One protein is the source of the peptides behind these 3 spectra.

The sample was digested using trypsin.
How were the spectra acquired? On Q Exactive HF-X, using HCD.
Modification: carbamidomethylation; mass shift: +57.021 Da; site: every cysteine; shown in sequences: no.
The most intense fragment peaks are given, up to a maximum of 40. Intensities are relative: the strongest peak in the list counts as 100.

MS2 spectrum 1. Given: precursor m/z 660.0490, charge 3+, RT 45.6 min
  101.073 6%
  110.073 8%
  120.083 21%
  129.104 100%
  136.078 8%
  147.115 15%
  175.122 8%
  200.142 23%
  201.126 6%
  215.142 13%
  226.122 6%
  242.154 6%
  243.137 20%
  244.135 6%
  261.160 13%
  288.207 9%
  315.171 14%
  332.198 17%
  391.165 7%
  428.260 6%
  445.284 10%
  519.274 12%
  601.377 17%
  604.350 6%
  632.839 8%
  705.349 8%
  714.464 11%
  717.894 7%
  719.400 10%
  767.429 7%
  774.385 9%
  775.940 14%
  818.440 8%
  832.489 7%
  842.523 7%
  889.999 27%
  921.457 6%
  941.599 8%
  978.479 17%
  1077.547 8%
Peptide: AKDILTEHEVQLGVIANK
Assignment confidence: near certain
Explained peaks: y1 (147.115), y2 (261.160), y3 (332.198), y4 (445.284), y6 (601.377), y7 (714.464), y8 (842.523), y9 (941.599), y11++ (604.350), y13++ (719.400), y14++ (775.940), y15++ (832.489), y16++ (889.999), b2 (200.142), b3 (315.171), b4 (428.260), b9++ (519.274), b11++ (632.839), b13++ (717.894), b14++ (767.429), y1-H2O (129.104), y2-NH3 (244.135), internal LT (215.142), internal QL (242.154), Q immonium (101.073), H immonium (110.073)
Looks chimeric with: LEVGFNQEDIR, 2+, precursor 660.34. Ions: y1 (175.122), b2 (243.137), y2 (288.207), y6 (774.385), y7 (921.457), y8 (978.479), y9 (1077.547)

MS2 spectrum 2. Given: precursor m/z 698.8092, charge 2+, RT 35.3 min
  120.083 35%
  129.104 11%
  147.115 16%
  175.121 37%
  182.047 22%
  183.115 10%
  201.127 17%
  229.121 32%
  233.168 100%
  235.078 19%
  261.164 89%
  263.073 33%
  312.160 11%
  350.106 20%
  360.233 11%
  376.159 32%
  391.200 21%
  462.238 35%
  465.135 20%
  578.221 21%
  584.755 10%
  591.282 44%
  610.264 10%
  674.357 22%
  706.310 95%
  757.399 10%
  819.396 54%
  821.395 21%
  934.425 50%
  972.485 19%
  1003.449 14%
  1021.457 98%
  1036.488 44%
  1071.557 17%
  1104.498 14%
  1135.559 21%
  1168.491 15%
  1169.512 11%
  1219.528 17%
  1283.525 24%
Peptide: IDM(ox)SDIDEATDR
Assignment confidence: near certain
Explained peaks: y1 (175.121), y3 (391.200), y4 (462.238), y5 (591.282), y6 (706.310), y7 (819.396), y8 (934.425), y9 (1021.457), y10 (1168.491), y10++ (584.755), y11 (1283.525), b2 (229.121), b3 (376.159), b5 (578.221), y9-H2O (1003.449), y10-CH4SO (1104.498), y11-CH4SO (1219.528), b3-CH4SO (312.160), a2 (201.127), internal M(ox)S (235.078), internal DM(ox) (263.073), internal DM(ox)S (350.106), internal DM(ox)SD (465.135)
Looks chimeric with: FIVSQM(ox)GGGQVEK, 2+, precursor 698.36. Ions: y1 (147.115), b2 (261.164), b3 (360.233), y7 (674.357), y8 (821.395), y10 (1036.488), y11 (1135.559)

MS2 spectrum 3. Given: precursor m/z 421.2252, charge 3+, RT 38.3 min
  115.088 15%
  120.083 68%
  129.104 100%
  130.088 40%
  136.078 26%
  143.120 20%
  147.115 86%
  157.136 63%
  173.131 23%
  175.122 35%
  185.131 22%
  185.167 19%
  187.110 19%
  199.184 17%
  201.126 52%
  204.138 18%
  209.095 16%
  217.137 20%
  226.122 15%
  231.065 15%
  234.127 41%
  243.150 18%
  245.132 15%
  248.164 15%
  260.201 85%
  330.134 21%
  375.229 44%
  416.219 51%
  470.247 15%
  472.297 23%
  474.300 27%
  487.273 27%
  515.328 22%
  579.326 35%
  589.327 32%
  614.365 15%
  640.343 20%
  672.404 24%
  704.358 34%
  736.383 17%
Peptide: NKPFADDVDLK
Assignment confidence: near certain
Explained peaks: y1 (147.115), y2 (260.201), y3 (375.229), y4 (474.300), y5 (589.327), y6 (704.358), b2 (243.150), b4 (487.273), y1-H2O (129.104), y1-NH3 (130.088), b2-NH3 (226.122), b4-NH3 (470.247), internal DDV (330.134), F immonium (120.083)

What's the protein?
ATP-dependent zinc metalloprotease FtsH (ftsH, A0A1D2KGM4, Brochothrix thermosphacta).

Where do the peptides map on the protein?
NKPFADDVDLK (357-367), IDMSDIDEATDR (400-411), AKDILTEHEVQLGVIANK (578-595).

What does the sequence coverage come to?
6% of the sequence (41 out of 676 residues).